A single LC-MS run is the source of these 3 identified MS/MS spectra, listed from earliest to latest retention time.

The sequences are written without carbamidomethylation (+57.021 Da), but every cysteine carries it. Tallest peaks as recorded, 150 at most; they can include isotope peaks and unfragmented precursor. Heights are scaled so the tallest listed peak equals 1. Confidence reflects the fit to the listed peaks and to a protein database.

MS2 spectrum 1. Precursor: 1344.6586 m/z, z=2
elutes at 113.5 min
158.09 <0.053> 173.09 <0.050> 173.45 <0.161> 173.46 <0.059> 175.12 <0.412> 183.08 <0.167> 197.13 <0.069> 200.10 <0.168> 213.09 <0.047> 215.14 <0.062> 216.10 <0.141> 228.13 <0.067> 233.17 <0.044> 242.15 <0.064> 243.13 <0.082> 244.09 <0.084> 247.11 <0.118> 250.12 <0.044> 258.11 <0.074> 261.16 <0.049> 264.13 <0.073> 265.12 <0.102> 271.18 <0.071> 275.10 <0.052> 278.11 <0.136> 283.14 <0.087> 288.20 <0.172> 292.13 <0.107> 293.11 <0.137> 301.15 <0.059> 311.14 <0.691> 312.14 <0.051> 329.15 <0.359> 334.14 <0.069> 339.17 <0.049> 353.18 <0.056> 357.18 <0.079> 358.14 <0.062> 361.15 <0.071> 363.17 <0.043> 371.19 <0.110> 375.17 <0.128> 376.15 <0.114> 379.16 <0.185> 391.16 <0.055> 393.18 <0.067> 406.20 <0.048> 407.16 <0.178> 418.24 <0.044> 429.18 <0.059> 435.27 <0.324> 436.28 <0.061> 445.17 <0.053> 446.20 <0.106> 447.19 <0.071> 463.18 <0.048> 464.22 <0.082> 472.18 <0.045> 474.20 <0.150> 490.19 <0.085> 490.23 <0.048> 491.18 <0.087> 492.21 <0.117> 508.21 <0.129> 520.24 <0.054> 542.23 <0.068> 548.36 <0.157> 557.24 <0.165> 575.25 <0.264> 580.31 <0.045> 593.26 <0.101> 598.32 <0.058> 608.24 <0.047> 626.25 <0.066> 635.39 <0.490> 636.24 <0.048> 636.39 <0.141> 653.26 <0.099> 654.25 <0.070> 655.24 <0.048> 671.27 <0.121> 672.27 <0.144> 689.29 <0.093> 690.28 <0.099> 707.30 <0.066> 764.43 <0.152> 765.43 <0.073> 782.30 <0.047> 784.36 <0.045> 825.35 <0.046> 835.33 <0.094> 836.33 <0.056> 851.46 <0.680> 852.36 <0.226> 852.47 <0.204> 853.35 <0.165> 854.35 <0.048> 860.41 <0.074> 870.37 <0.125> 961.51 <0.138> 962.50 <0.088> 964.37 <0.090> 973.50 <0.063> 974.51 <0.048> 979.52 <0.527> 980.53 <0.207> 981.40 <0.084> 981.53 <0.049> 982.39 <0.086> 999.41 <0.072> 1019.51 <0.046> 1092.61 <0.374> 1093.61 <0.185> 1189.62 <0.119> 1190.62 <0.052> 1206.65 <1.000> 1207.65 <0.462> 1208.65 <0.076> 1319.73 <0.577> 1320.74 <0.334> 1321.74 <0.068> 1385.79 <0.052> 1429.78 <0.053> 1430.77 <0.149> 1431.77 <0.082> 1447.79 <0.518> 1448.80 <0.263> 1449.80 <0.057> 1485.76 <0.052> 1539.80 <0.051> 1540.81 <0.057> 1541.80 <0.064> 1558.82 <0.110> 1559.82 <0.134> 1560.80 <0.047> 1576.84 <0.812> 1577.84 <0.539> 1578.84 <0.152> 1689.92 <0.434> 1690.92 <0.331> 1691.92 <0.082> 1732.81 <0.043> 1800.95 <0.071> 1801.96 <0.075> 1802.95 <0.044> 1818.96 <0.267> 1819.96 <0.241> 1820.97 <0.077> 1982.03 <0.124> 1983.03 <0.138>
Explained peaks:
* 158.09 = y1-NH3
* 173.09 = a2
* 175.12 = y1
* 183.08 = b2-H2O
* 200.10 = internal AQ
* 215.14 = internal EI-CO
* 216.10 = internal TN
* 228.13 = internal LN
* 233.17 = internal LF-CO
* 242.15 = internal QL
* 243.13 = internal EI
* 247.11 = internal YT-H2O
* 250.12 = internal NY-CO
* 258.11 = internal EQ
* 261.16 = internal LF
* 264.13 = internal QY-CO
* 265.12 = internal YT
* 271.18 = y2-NH3
* 275.10 = internal YE-H2O
* 278.11 = internal NY
* 288.20 = y2
* 292.13 = internal QY
* 293.11 = internal YE
* 301.15 = a3
* 311.14 = b3-H2O
* 312.14 = b3-H2O 13C
* 329.15 = b3
* 353.18 = internal IEQ-H2O
* 361.15 = internal YTN-H2O
* 363.17 = internal AQY
* 371.19 = internal IEQ
* 375.17 = internal QYT-H2O
* 379.16 = internal YTN
* 393.18 = internal QYT
* 406.20 = internal YEI
* 407.16 = internal NYE
* 418.24 = y3-NH3
* 435.27 = y3
* 436.28 = y3 13C
* 464.22 = a4
* 474.20 = b4-H2O
* 492.21 = b4
* 508.21 = internal TNYE
* 520.24 = internal NYEI
* 542.23 = internal YTNY
* 548.36 = y4
* 575.25 = b5-H2O
* 593.26 = b5
* 635.39 = y5
* 636.39 = y5 13C
* 689.29 = b6-H2O
* 690.28 = b6-NH3
* 707.30 = b6
* 764.43 = y6
* 765.43 = y6 13C
* 851.46 = y7
* 852.36 = b7-H2O
* 852.47 = y7 13C
* 870.37 = b7
* 961.51 = y8-H2O
* 962.50 = y8-NH3
* 979.52 = y8
* 980.53 = y8 13C
* 981.40 = b8-H2O
* 981.53 = y8 13C2
* 982.39 = b8-NH3
* 999.41 = b8
* 1092.61 = y9
* 1093.61 = y9 13C
* 1189.62 = y10-NH3
* 1190.62 = y10-NH3 13C
* 1206.65 = y10
* 1207.65 = y10 13C
* 1208.65 = y10 13C2
* 1319.73 = y11
* 1320.74 = y11 13C
* 1321.74 = y11 13C2
* 1429.78 = y12-H2O
* 1430.77 = y12-NH3
* 1431.77 = y12-NH3 13C
* 1447.79 = y12
* 1448.80 = y12 13C
* 1449.80 = y12 13C2
* 1558.82 = y13-H2O
* 1559.82 = y13-NH3
* 1576.84 = y13
* 1577.84 = y13 13C
* 1578.84 = y13 13C2
* 1689.92 = y14
* 1690.92 = y14 13C
* 1691.92 = y14 13C2
* 1800.95 = y15-H2O
* 1801.96 = y15-H2O 13C
* 1802.95 = y15-H2O 13C2
* 1818.96 = y15
* 1819.96 = y15 13C
* 1820.97 = y15 13C2
* 1982.03 = y16
* 1983.03 = y16 13C
Proposed sequence: EAQYTNYEIEQLNLQSESLFIR (0.99)
Modified residues: none
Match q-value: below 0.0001
Neutral mass: 2687.303 Da
Residues the ladder does not order: E1-Q3

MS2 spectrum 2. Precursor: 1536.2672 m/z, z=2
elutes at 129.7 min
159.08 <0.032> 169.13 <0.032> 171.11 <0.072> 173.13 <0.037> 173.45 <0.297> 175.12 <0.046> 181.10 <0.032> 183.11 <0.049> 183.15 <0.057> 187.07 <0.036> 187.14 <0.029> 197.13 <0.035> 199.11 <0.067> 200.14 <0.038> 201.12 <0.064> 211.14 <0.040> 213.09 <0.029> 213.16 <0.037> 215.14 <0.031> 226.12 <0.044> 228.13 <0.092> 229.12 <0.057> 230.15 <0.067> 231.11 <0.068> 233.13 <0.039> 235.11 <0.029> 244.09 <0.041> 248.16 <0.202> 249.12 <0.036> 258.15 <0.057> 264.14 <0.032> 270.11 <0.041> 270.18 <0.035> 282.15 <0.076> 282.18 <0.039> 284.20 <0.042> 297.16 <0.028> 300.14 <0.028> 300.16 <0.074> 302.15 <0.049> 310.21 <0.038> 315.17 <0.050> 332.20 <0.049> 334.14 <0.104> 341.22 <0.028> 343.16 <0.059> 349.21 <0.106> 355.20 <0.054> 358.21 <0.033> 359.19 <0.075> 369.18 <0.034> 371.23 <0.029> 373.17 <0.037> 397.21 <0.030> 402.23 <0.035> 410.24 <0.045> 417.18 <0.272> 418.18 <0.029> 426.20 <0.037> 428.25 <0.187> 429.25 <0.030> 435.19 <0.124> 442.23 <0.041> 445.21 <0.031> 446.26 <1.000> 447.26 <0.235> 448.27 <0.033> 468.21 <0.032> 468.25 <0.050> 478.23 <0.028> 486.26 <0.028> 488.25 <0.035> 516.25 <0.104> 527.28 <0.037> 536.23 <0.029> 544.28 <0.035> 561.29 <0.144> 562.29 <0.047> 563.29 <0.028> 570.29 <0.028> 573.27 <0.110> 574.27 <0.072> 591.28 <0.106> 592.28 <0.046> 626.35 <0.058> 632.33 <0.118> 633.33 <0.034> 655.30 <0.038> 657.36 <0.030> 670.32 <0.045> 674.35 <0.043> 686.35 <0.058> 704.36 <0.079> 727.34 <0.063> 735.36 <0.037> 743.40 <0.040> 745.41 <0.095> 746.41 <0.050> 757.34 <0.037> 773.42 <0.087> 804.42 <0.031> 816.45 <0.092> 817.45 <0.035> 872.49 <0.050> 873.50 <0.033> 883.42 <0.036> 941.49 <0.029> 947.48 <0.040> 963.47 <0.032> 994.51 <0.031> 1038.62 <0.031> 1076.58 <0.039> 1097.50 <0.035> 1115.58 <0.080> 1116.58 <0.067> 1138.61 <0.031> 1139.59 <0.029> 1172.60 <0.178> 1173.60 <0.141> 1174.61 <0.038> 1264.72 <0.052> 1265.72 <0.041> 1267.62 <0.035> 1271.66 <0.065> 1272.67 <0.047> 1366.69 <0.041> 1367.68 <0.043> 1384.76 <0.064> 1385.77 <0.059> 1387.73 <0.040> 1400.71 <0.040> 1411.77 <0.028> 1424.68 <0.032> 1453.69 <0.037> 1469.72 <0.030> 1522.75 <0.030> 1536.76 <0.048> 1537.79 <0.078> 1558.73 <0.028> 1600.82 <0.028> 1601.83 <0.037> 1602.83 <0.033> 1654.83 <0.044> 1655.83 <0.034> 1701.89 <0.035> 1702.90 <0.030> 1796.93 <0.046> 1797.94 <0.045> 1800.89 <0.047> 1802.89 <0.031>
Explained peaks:
* 159.08 = a2
* 171.11 = internal GI
* 173.13 = internal TV-CO
* 181.10 = internal PT-H2O
* 183.11 = internal TV-H2O
* 187.07 = b2
* 199.11 = internal PT
* 201.12 = internal TV
* 213.09 = internal DP
* 213.16 = internal IV
* 226.12 = internal GPA
* 229.12 = internal EV
* 230.15 = y2-H2O
* 231.11 = internal FT-H2O
* 248.16 = y2
* 249.12 = internal FT
* 258.15 = internal TVG
* 270.18 = internal VGI
* 300.14 = internal PAM
* 300.16 = internal LAD
* 334.14 = b3
* 349.21 = y3
* 371.23 = internal TVGI
* 397.21 = internal LADP
* 417.18 = b4-H2O
* 418.18 = b4-H2O 13C
* 428.25 = y4-H2O
* 429.25 = y4-H2O 13C
* 435.19 = b4
* 446.26 = y4
* 447.26 = y4 13C
* 448.27 = y4 13C2
* 516.25 = b5-H2O
* 561.29 = y5
* 562.29 = y5 13C
* 563.29 = y5 13C2
* 573.27 = b6-H2O
* 574.27 = b6-H2O 13C
* 591.28 = b6
* 592.28 = b6 13C
* 632.33 = y6
* 633.33 = y6 13C
* 686.35 = b7-H2O
* 704.36 = b7
* 745.41 = y7
* 746.41 = y7 13C
* 816.45 = y8
* 817.45 = y8 13C
* 947.48 = y9
* 1115.58 = y11
* 1116.58 = y11 13C
* 1172.60 = y12
* 1173.60 = y12 13C
* 1174.61 = y12 13C2
* 1271.66 = y13
* 1272.67 = y13 13C
* 1400.71 = y14
* 1453.69 = b14-H2O
* 1558.73 = b15
* 1600.82 = y16
* 1601.83 = y16 13C
* 1602.83 = y16 13C2
* 1701.89 = y17
* 1702.90 = y17 13C
Proposed sequence: DAFTVGIVDDVTHTSLEVGPAMALADPTTK (0.99)
Modified residues: none
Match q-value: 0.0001
Neutral mass: 3070.520 Da
Residues the ladder does not order: D1-A2, V5-G6, V8-H13, P20-A21, T29-K30

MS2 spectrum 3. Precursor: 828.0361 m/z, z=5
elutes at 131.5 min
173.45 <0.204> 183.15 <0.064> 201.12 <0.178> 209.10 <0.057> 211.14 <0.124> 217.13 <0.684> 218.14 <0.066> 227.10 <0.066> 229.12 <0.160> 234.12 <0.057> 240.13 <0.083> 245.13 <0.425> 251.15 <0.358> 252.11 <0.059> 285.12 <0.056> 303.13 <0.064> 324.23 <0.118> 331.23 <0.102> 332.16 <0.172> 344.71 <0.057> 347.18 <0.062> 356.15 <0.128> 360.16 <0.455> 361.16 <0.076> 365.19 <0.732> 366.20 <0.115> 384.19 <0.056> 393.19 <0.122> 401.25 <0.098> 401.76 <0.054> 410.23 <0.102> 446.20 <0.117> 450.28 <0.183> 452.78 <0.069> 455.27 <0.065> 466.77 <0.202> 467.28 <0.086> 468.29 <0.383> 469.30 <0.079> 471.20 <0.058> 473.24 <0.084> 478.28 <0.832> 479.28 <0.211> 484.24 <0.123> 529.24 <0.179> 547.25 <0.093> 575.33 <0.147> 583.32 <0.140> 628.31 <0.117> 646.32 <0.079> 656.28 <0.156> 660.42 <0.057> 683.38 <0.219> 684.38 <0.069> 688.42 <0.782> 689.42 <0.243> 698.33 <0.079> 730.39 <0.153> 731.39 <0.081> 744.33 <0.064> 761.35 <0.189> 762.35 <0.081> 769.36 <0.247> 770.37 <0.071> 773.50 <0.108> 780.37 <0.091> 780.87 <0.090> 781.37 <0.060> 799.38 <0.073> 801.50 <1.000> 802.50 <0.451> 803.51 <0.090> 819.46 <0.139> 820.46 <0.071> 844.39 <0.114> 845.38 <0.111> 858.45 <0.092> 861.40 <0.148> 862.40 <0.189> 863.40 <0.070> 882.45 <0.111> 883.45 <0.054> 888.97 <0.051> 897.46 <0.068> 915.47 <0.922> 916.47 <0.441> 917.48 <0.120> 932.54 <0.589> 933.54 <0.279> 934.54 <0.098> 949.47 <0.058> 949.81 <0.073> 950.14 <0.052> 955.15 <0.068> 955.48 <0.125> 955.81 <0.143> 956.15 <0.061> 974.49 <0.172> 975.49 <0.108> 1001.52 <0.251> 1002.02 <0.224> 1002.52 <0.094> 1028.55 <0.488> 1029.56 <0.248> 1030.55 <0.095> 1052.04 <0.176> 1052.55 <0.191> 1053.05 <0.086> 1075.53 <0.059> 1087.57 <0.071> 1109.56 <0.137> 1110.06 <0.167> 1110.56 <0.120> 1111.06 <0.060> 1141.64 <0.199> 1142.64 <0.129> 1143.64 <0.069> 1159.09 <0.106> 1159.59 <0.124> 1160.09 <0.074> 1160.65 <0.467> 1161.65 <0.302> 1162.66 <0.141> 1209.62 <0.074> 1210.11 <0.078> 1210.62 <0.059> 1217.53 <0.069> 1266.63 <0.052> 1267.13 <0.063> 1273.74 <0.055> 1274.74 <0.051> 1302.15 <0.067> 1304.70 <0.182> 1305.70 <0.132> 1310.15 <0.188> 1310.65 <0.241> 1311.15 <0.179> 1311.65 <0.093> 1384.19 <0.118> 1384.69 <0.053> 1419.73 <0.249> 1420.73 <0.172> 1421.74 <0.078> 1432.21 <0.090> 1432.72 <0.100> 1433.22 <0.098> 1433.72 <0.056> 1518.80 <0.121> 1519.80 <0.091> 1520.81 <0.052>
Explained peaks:
* 183.15 = internal IP-CO
* 201.12 = internal TV
* 209.10 = internal HA
* 211.14 = internal IP
* 217.13 = internal PF-CO
* 218.14 = internal PF-CO 13C
* 227.10 = internal PE
* 229.12 = internal ID
* 245.13 = internal PF
* 251.15 = b2
* 252.11 = internal HN
* 285.12 = internal SNT-H2O
* 303.13 = internal SNT
* 324.23 = internal IPL
* 331.23 = y3
* 332.16 = internal PFS
* 344.71 = b6^2
* 347.18 = b3-H2O
* 356.15 = internal PEE
* 360.16 = internal MID
* 361.16 = internal MID 13C
* 365.19 = b3
* 366.20 = b3 13C
* 401.25 = b7^2
* 401.76 = b7^2 13C
* 446.20 = internal PFSN
* 450.28 = y4-H2O
* 455.27 = internal PLIM
* 466.77 = b8^2
* 467.28 = b8^2 13C
* 468.29 = y4
* 469.30 = y4 13C
* 471.20 = internal FDHA
* 473.24 = internal IMID
* 478.28 = b4
* 479.28 = b4 13C
* 484.24 = internal PEEK
* 547.25 = internal PFSNT
* 575.33 = b5
* 583.32 = y5
* 646.32 = internal PFSNTV
* 660.42 = a6
* 683.38 = internal PLIMID
* 684.38 = internal PLIMID 13C
* 688.42 = b6
* 689.42 = b6 13C
* 698.33 = internal PEEKVD
* 730.39 = y6
* 731.39 = y6 13C
* 773.50 = a7
* 801.50 = b7
* 802.50 = b7 13C
* 803.51 = b7 13C2
* 858.45 = y7
* 897.46 = y8-H2O
* 915.47 = y8
* 916.47 = y8 13C
* 917.48 = y8 13C2
* 932.54 = b8
* 933.54 = b8 13C
* 934.54 = b8 13C2
* 955.15 = y25^3
* 955.48 = y25^3 13C
* 955.81 = y25^3 13C2
* 956.15 = y25^3 13C3
* 1001.52 = y17^2
* 1002.02 = y17^2 13C
* 1002.52 = y17^2 13C2
* 1028.55 = y9
* 1029.56 = y9 13C
* 1030.55 = y9 13C2
* 1052.04 = y18^2
* 1052.55 = y18^2 13C
* 1053.05 = y18^2 13C2
* 1109.56 = y19^2
* 1110.06 = y19^2 13C
* 1110.56 = y19^2 13C2
* 1111.06 = y19^2 13C3
* 1141.64 = y10
* 1142.64 = y10 13C
* 1143.64 = y10 13C2
* 1159.09 = y20^2
* 1159.59 = y20^2 13C
* 1160.09 = y20^2 13C2
* 1160.65 = b10
* 1161.65 = b10 13C
* 1162.66 = b10 13C2
* 1209.62 = y21^2
* 1210.11 = y21^2 13C
* 1210.62 = y21^2 13C2
* 1266.63 = y22^2
* 1267.13 = y22^2 13C
* 1273.74 = b11
* 1274.74 = b11 13C
* 1304.70 = y11
* 1305.70 = y11 13C
* 1310.15 = y23^2
* 1310.65 = y23^2 13C
* 1311.15 = y23^2 13C2
* 1311.65 = y23^2 13C3
* 1419.73 = y12
* 1420.73 = y12 13C
* 1421.74 = y12 13C2
* 1432.21 = y25^2
* 1432.72 = y25^2 13C
* 1433.22 = y25^2 13C2
* 1433.72 = y25^2 13C3
* 1518.80 = y13
* 1519.80 = y13 13C
* 1520.81 = y13 13C2
Proposed sequence: IHNIPLIMIDIPFSNTVDTPEEKVDYLIGQFDHAIK (0.99)
Modified residues: none
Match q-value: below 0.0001
Neutral mass: 4135.144 Da
Residues the ladder does not order: I1-H2, I9-D10, P12-F13, P20-K23, A34-K36

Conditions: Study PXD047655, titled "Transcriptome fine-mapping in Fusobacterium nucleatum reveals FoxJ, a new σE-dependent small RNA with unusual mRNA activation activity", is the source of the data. The sample was taken from Fusobacterium nucleatum subsp. nucleatum ATCC 23726. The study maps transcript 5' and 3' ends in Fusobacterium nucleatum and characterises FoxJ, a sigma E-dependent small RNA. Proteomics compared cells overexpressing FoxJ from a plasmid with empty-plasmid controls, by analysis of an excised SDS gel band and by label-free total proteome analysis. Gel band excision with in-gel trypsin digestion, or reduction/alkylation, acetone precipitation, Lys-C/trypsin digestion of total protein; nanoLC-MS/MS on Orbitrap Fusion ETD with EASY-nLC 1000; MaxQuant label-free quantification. Experimental condition: strain: ATCC 23726; material: cells; genome: NZ_CP028109.1. The proteins underwent trypsin digestion. Spectra were acquired by HCD fragmentation; the instrument was Orbitrap Fusion.